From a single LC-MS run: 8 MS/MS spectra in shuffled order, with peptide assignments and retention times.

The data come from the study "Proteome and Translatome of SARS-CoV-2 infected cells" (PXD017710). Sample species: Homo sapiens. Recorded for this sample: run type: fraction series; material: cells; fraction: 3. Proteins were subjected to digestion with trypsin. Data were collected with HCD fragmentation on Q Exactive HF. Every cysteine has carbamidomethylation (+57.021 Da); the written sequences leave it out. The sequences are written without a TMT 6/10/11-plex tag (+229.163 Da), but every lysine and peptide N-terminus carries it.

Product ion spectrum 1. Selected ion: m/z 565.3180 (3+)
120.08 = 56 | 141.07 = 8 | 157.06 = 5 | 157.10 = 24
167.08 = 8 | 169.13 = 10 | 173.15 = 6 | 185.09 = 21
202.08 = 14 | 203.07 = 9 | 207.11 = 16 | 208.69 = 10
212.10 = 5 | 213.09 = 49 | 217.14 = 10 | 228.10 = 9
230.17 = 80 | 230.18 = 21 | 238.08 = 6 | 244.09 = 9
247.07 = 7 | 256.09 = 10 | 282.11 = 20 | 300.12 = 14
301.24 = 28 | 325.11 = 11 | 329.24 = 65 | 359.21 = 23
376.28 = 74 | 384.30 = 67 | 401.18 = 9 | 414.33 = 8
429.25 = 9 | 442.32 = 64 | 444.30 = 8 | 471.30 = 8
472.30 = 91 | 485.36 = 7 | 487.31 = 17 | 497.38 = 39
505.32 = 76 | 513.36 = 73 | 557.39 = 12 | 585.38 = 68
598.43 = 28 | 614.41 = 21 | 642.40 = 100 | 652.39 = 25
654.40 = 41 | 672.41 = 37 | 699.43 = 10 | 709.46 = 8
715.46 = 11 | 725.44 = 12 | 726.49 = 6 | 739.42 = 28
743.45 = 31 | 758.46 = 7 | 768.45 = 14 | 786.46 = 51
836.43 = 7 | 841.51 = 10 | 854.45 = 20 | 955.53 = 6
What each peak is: {"y1": 376.28, "y2": 505.32, "y3": 652.39, "y4": 739.42, "y5": 854.45, "b1": 329.24, "b2": 442.32, "b3": 513.36, "b4": 642.40, "b5": 743.45, "b7": 955.53, "y2-H2O": 487.31, "y5-H2O": 836.43, "b5-H2O": 725.44, "a1": 301.24, "a2": 414.33, "a3": 485.36, "a4": 614.41, "a5": 715.46, "internal PD-CO": 185.09, "internal DS": 203.07, "internal PD": 213.09, "internal PDS-H2O": 282.11, "internal PDS": 300.12, "immonium F": 120.08, "intact tag": 230.17}
Peptide: VLAETPDSFEK, 0.99
Recorded at 78.4 min

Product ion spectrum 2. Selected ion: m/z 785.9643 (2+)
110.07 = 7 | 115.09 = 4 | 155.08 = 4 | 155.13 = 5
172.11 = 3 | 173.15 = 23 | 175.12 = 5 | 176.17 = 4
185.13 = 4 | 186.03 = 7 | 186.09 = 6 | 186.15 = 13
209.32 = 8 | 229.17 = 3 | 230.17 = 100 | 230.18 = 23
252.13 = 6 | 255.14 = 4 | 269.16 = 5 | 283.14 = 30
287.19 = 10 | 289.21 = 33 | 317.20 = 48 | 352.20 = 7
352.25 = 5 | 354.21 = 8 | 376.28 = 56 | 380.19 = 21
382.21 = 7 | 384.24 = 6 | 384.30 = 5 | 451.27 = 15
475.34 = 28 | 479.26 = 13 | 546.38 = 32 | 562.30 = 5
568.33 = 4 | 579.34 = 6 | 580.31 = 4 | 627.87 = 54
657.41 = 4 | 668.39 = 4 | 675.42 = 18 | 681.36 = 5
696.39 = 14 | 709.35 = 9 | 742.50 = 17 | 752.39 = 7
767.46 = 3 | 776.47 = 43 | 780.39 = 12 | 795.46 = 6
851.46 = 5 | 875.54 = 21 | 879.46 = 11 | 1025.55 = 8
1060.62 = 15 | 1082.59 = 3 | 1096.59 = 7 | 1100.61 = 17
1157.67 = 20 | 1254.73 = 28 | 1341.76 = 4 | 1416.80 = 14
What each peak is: {"y1": 376.28, "y2": 475.34, "y3": 546.38, "y4": 675.42, "y5": 776.47, "y6": 875.54, "y8": 1060.62, "y9": 1157.67, "y9 2+": 579.34, "y10": 1254.73, "y10 2+": 627.87, "b1": 317.20, "b4": 568.33, "b5": 696.39, "b6": 795.46, "b8": 1025.55, "b9": 1096.59, "y4-H2O": 657.41, "a1": 289.21, "a5": 668.39, "a6": 767.46, "internal PG": 155.08, "internal GQ": 186.09, "internal PPG": 252.13, "internal PGQ": 283.14, "internal PPGQ": 380.19, "internal PGQV": 382.21, "internal PPGQV": 479.26, "internal PPGQVT": 580.31, "intact tag": 230.17}
Peptide: SPPGQVTEAVK, 0.99
Recorded at 43.7 min

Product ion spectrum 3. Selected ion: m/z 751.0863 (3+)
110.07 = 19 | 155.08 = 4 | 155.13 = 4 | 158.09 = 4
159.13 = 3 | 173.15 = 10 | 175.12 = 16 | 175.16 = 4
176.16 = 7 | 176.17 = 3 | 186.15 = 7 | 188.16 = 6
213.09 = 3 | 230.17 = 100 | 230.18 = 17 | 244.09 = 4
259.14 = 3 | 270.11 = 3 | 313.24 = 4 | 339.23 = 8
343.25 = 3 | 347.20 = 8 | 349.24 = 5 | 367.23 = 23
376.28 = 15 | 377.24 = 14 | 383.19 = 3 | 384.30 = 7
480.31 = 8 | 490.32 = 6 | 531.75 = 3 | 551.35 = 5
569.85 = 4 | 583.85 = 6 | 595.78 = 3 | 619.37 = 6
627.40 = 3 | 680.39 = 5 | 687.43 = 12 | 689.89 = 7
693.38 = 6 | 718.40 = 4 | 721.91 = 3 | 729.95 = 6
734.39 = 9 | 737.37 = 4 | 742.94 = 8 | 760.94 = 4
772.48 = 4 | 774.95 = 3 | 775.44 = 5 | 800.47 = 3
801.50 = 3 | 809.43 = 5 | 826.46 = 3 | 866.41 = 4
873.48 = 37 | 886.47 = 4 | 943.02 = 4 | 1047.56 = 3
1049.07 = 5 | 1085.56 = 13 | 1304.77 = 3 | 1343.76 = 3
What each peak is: {"y1": 175.12, "y3": 347.20, "y8": 873.48, "y10": 1085.56, "y11 2+": 721.91, "y14 2+": 886.47, "y15 2+": 943.02, "b1": 367.23, "b2": 480.31, "b3": 551.35, "b4": 680.39, "b5": 809.43, "b6 2+": 583.85, "b8 2+": 689.89, "b9 2+": 718.40, "b10 2+": 774.95, "y1-NH3": 158.09, "y2-NH3": 259.14, "a1": 339.23, "internal PDG": 270.11, "internal PDGL": 383.19, "immonium H": 110.07, "intact tag": 230.17, "b10 2+ iso1": 775.44}
Peptide: HLAEEKPDGLINEATR, 0.99
Recorded at 53.0 min

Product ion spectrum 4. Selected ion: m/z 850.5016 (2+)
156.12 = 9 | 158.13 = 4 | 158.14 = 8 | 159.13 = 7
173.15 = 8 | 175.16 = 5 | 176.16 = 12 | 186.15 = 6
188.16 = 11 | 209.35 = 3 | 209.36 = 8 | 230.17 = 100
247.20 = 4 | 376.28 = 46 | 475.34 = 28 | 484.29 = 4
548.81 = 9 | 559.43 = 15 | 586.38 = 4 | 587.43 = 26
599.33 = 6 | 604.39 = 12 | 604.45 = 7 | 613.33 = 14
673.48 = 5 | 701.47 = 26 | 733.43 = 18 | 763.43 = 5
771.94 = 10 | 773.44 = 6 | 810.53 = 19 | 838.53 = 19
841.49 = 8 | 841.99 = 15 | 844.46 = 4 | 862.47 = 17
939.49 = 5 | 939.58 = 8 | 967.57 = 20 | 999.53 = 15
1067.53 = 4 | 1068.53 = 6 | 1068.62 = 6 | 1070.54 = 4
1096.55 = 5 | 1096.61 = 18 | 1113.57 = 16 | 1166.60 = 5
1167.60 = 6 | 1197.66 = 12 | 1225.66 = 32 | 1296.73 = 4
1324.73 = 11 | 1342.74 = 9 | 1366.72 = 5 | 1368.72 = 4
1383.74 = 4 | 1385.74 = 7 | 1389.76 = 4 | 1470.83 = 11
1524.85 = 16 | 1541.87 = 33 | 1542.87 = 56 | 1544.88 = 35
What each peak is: {"y1": 376.28, "y2": 475.34, "y3": 604.39, "y4": 733.43, "y5": 862.47, "y6": 999.53, "y7": 1113.57, "b1": 587.43, "b2": 701.47, "b3": 838.53, "b4": 967.57, "b4 2+": 484.29, "b5": 1096.61, "b5 2+": 548.81, "b6": 1225.66, "b6 2+": 613.33, "b7": 1324.73, "y3-H2O": 586.38, "y5-H2O": 844.46, "y7-NH3": 1096.55, "a1": 559.43, "a2": 673.48, "a3": 810.53, "a4": 939.58, "a5": 1068.62, "a6": 1197.66, "a7": 1296.73, "parent-H2O 2+": 841.49, "parent-NH3 2+": 841.99, "intact tag": 230.17}
Peptide: KNHEEEVK, 0.99
Recorded at 11.9 min

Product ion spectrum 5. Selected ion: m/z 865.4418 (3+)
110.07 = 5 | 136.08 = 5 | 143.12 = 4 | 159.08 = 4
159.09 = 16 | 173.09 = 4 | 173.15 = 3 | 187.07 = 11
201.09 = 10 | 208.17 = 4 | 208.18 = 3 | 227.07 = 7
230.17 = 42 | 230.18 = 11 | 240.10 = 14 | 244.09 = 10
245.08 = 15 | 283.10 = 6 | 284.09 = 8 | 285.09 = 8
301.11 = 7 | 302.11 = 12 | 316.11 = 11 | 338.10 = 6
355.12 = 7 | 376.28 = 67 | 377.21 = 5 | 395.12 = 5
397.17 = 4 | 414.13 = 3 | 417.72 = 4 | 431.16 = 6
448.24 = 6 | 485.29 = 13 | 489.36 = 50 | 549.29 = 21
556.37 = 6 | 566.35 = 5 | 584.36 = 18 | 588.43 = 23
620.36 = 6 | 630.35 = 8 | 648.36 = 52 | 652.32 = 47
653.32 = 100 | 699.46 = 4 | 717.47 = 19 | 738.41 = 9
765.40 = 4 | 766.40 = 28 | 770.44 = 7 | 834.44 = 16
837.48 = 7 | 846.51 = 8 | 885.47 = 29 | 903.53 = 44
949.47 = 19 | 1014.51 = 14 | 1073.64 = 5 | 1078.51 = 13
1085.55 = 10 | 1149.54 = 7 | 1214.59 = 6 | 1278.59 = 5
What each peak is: {"y1": 376.28, "y2": 489.36, "y3": 588.43, "y4": 717.47, "y5": 846.51, "y6": 903.53, "y8": 1073.64, "b1": 377.21, "b2": 448.24, "b3": 549.29, "b4": 648.36, "b5": 834.44, "b6": 949.47, "b7": 1078.51, "b8": 1149.54, "b9": 1278.59, "y4-H2O": 699.46, "y16-H2O 2+": 1014.51, "b3-CH4SO": 485.29, "b4-CH4SO": 584.36, "b4-H2O": 630.35, "b5-CH4SO": 770.44, "b6-CH4SO": 885.47, "b8-CH4SO": 1085.55, "b9-CH4SO": 1214.59, "a4": 620.36, "internal GE-CO": 159.08, "internal AT": 173.09, "internal GE": 187.07, "internal EA": 201.09, "internal DE-H2O": 227.07, "internal QD": 244.09, "internal DE": 245.08, "internal QDG": 301.11, "internal WD": 302.11, "internal DEA": 316.11, "internal WDE": 431.16, "immonium W": 159.09, "intact tag": 230.17}
Peptide: M(ox)ATVWDEAEQDGIGEEVLK, 0.99
Recorded at 108.8 min

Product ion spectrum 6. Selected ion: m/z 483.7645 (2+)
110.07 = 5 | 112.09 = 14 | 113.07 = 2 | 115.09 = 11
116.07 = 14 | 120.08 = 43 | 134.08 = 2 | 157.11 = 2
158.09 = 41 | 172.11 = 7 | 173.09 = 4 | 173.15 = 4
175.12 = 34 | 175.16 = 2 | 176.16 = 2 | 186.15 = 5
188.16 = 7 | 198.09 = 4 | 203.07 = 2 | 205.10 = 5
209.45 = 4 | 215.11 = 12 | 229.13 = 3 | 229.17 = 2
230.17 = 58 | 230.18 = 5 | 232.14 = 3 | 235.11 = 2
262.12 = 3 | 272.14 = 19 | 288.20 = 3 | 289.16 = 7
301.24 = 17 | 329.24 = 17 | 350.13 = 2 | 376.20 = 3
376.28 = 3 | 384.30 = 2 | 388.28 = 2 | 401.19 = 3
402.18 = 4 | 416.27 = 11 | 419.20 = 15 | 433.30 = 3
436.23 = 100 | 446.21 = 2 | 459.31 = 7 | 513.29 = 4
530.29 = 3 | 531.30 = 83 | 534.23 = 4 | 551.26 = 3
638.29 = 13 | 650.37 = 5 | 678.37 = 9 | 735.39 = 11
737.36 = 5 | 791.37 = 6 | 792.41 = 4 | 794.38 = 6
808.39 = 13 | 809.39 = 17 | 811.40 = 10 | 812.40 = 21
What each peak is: {"y1": 175.12, "y2": 232.14, "y3": 289.16, "y4": 436.23, "y5": 551.26, "y6": 638.29, "b1": 329.24, "b2": 416.27, "b3": 531.30, "b4": 678.37, "b5": 735.39, "b6": 792.41, "y1-H2O": 157.11, "y1-NH3": 158.09, "y2-NH3": 215.11, "y3-NH3": 272.14, "y4-NH3": 419.20, "y5-NH3": 534.23, "b3-H2O": 513.29, "a1": 301.24, "a2": 388.28, "a4": 650.37, "internal SD": 203.07, "internal FG": 205.10, "internal FGG": 262.12, "internal SDF": 350.13, "immonium R-NH3": 112.09, "immonium F": 120.08, "intact tag": 230.17}
Peptide: VSDFGGR, 0.99
Recorded at 25.1 min

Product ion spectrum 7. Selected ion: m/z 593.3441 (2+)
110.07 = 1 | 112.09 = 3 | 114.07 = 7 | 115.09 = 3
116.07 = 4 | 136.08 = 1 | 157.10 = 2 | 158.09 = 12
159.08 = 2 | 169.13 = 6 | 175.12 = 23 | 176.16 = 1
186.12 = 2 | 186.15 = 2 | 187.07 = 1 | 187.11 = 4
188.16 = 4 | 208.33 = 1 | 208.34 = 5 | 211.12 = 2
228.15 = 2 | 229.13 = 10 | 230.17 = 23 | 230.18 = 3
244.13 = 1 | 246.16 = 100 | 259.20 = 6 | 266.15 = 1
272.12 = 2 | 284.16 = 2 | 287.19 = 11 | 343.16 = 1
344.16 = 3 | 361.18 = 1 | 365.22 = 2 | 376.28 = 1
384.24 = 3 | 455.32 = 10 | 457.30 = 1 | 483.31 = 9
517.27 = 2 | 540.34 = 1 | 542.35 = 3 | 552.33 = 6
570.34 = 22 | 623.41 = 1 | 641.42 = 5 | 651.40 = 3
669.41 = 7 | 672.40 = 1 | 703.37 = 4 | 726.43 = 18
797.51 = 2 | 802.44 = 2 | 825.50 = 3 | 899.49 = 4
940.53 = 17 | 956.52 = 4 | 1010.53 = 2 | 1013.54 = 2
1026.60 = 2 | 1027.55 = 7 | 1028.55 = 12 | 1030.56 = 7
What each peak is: {"y1": 175.12, "y2": 246.16, "y3": 361.18, "y5": 517.27, "y7": 703.37, "y8": 802.44, "y9": 899.49, "b1": 287.19, "b2": 384.24, "b3": 483.31, "b4": 570.34, "b5": 669.41, "b6": 726.43, "b7": 825.50, "b8": 940.53, "y1-NH3": 158.09, "y2-H2O": 228.15, "y2-NH3": 229.13, "y3-NH3": 344.16, "b4-H2O": 552.33, "b5-H2O": 651.40, "a1": 259.20, "a3": 455.32, "a4": 542.35, "a5": 641.42, "a7": 797.51, "internal VG": 157.10, "internal DA-CO": 159.08, "internal DA": 187.07, "internal VS": 187.11, "internal SVG": 244.13, "internal PVS-H2O": 266.15, "internal GVD": 272.12, "internal PVS": 284.16, "internal GVDA": 343.16, "immonium R-NH3": 112.09, "intact tag": 230.17}
Peptide: GPVSVGVDAR, 0.99
Recorded at 35.1 min

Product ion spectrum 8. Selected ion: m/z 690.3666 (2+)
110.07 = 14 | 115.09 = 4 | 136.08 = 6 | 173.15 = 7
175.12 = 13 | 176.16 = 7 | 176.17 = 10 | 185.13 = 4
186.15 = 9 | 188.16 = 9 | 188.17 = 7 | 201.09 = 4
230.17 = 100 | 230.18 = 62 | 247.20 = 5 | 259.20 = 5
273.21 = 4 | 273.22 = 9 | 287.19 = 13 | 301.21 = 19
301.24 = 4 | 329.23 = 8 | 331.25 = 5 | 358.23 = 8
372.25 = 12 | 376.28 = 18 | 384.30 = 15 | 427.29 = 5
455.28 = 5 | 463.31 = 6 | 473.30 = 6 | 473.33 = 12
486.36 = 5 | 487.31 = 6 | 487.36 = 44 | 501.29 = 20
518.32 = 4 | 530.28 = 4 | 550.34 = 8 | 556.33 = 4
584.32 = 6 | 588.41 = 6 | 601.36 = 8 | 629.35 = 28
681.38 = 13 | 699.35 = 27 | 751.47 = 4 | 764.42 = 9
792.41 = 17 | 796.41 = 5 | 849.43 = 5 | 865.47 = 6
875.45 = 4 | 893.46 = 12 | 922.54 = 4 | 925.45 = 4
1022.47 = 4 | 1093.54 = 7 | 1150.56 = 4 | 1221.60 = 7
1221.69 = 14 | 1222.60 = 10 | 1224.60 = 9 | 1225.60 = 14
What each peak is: {"y1": 376.28, "y2": 463.31, "y3": 550.34, "y4": 681.38, "y5": 796.41, "y6": 925.45, "y8": 1093.54, "b1": 287.19, "b3": 455.28, "b4": 584.32, "b5": 699.35, "a1": 259.20, "a3": 427.29, "a4": 556.33, "intact tag": 230.17}
Peptide: GPAEDMSSK, 0.99
Recorded at 27.3 min